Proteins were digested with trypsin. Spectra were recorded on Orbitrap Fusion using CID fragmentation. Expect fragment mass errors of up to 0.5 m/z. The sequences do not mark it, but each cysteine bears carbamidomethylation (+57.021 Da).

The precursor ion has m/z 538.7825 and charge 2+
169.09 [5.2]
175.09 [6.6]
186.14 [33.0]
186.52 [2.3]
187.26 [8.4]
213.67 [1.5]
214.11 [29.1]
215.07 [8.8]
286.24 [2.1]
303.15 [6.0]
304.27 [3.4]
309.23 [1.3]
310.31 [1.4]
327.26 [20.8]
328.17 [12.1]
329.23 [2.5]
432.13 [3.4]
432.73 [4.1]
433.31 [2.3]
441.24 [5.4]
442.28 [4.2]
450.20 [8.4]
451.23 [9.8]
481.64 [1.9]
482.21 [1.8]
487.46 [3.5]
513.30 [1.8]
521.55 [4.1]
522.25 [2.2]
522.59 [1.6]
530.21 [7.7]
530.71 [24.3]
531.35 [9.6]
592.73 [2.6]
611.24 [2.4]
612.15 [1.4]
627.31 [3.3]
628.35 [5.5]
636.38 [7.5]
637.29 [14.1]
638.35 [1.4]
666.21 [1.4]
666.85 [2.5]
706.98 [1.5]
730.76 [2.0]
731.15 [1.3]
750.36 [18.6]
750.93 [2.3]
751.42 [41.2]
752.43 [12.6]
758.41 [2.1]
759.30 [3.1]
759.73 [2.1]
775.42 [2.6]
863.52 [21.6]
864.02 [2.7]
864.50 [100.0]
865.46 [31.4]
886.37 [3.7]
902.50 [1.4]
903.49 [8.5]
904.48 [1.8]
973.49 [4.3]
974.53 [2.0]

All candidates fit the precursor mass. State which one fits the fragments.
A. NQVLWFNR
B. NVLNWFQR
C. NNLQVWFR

NVLNWFQR, listed as B. b and y ions matched: 3 for A, 13 for B and 4 for C.

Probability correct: 99%
What each peak is: 175.09 y1, 186.14 a2, 214.11 b2, 286.24 y2-NH3, 303.15 y2, 309.23 b3-H2O, 327.26 b3, 441.24 b4, 450.20 y3, 627.31 b5, 636.38 y4, 750.36 y5, 863.52 y6